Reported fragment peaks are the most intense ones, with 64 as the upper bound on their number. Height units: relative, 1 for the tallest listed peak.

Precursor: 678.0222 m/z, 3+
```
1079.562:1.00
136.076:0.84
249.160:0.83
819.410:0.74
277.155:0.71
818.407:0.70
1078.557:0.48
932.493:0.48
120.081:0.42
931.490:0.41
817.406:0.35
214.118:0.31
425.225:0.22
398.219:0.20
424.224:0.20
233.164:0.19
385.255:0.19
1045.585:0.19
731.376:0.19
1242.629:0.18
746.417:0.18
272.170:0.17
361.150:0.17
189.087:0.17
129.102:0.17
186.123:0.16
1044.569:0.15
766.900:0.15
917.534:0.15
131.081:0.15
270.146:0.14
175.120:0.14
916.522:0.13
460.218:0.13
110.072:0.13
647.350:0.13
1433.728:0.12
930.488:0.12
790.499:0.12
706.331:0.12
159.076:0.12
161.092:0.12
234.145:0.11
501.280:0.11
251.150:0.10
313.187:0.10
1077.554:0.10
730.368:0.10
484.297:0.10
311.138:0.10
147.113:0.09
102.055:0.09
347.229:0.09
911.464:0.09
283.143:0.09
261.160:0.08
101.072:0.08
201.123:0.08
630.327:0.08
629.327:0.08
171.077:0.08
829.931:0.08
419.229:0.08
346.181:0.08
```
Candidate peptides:
* TSVNVVGD[-18.0106]SFGAGIVYHLSK - 45%
* TSVNVVGDS[-18.0106]FGAGIVYHLSK - 25%
* T[-18.0106]SVNVVGDSFGAGIVYHLSK - 10%
* TS[-18.0106]VNVVGDSFGAGIVYHLSK - 10%
Identified fragments (first sequence):
  110.072 Imm-H
  120.081 Imm-F
  129.102 y1-18
  136.076 Imm-Y
  147.113 y1
  161.092 a2
  171.077 b2-18
  189.087 b2
  234.145 y2
  270.146 b3-18
  313.187 VNV internal
  347.229 y3
  630.327 y5-17
  647.350 y5
  746.417 y6
  916.522 y8

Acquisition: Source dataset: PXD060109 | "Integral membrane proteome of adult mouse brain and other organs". The sample was obtained from Mus musculus. Recorded for this sample: genotype: wild type; material: forebrain; extract: integral membrane fraction (carbonate-extracted); time: adult. Protein digestion was performed with trypsin.